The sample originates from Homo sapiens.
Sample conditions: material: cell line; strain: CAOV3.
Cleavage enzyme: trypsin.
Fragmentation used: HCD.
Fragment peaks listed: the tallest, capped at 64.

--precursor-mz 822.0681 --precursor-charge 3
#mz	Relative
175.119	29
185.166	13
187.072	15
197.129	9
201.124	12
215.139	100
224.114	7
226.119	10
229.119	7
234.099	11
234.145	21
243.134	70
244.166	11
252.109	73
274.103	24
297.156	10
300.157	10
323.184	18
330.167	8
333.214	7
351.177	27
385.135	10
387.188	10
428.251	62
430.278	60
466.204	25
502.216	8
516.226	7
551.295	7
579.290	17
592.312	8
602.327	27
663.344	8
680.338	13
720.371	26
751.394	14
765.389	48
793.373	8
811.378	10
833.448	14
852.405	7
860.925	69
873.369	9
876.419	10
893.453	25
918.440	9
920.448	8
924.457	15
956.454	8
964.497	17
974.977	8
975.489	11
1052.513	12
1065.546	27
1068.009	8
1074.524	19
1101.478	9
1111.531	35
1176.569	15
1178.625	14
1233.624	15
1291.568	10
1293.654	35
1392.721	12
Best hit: IESGELDPERMGSGIQYGDAALR, probability 0.99
Molecular formula: C103H166N30O38S
Precursor mass error: +5.1 ppm
Explained intensity: 47%
Backbone bonds with an ion: 11 of 22
Taxon: Homo sapiens
Precursor neutral mass: 2463.182 Da
Ions assigned:
y1: 175.12
internal GE: 187.07
internal LD-CO: 201.12
a2: 215.14
internal LD: 229.12
b2: 243.13
internal ESG: 274.10
internal GEL: 300.16
b3: 330.17
b4: 387.19
y4: 430.28
b5: 516.23
y6: 602.33
y7: 765.39
y16-NH3++: 852.41
y16++: 860.93
y8-NH3: 876.42
y8: 893.45
y17++: 918.44
y18++: 974.98
y20++: 1068.01
y21++: 1111.53